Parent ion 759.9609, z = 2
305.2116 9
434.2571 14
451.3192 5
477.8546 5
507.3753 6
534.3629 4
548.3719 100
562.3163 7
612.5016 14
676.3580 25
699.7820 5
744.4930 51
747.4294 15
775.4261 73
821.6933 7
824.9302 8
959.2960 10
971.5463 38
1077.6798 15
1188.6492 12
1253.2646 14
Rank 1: (+304.21)-EQNVPVPK(+304.21), confident
PTMs: a TMTpro tag on the N-terminus and a TMTpro tag on K8
Chemical formula: C56[13C]14H117N13[15N]4O19
Theoretical neutral mass: 1517.9063 Da
Precursor error: +0.6 ppm
Cleavages seen: 6 of 7
Precursor neutral mass: 1517.907 Da
Ions assigned:
  451.3192 y1 +K(+304.21)
  548.3719 y2 +P
  744.4930 y4 +PV
  434.2571 b1 +(+304.21)-E
  562.3163 b2 +Q
  676.3580 b3 +N
  775.4261 b4 +V
  971.5463 b6 +PV
  747.4294 a4
  305.2116 cleaved tag

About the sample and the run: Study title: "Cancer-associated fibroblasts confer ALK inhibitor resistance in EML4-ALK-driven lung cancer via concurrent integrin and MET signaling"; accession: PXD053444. The origin of the sample is Homo sapiens. The study asks how cancer-associated fibroblasts make EML4-ALK-driven non-small cell lung cancer cells resistant to ALK kinase inhibitors. Cell-type-specific labelling with amino acid precursors (CTAP) was combined with TMTpro 16-plex expression proteomics to compare cancer cells in monoculture and in coculture with fibroblasts, treated with vehicle (DMSO) or an ALK inhibitor, with 4 replicates each. All runs here are high-pH fractions of one multiplexed pool. The sample: run type: fraction series; extract: whole proteome (no phospho-enrichment); tmt channels: vehicle (DMSO) or ALK inhibitor (AL1), monoculture or coculture with fibroblasts, 4 replicates each; fraction: 12. Proteins were digested with trypsin. Spectra were acquired on Q Exactive.